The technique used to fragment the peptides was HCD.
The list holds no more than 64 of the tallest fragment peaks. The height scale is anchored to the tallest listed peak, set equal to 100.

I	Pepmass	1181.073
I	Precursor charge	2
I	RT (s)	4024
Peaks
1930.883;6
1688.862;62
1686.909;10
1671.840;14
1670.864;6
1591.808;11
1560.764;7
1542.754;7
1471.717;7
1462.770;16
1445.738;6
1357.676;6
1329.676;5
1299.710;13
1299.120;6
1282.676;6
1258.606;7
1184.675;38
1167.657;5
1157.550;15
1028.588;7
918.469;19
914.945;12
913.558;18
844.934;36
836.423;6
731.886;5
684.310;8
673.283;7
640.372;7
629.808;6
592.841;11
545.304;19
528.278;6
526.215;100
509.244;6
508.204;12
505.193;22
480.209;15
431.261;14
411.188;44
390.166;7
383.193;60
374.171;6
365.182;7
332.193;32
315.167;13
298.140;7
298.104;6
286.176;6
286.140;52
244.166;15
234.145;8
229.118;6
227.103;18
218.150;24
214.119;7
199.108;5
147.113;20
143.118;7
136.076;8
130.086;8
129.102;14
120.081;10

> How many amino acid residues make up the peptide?
It contains 21 residues.

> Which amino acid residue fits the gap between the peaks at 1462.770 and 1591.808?
Measured gap 129.038 versus residue mass 129.043: a match to glutamate (E).

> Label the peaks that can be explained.
y1 (147.113), y2 (218.150), y3 (332.193), y4 (431.261), y5 (545.304), y8 (913.558), y9 (1028.588), y11 (1184.675), y11++ (592.841), y12 (1299.710), y13 (1462.770), y13++ (731.886), y14 (1591.808), y15 (1688.862), y15++ (844.934), y16++ (918.469), b3 (298.104), b4 (411.188), b5 (526.215), b6 (673.283), b17 (1930.883), y1-H2O (129.102), y1-NH3 (130.086), y3-NH3 (315.167), y5-NH3 (528.278), y11-NH3 (1167.657), y12-NH3 (1282.676), y13-NH3 (1445.738), y15-H2O (1670.864), y15-NH3 (1671.840), y15-NH3++ (836.423), b5-H2O (508.204), a4 (383.193), internal PE-CO (199.108), internal NV (214.119), internal PE (227.103), internal LD (229.118), internal GLD (286.140), internal FPE (374.171), internal PEY (390.166), internal PEYD (505.193), imm. F (120.081), imm. Y (136.076)

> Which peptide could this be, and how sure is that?
(-17.03)-QEGLDFPEYDGVDRVINVNAK - high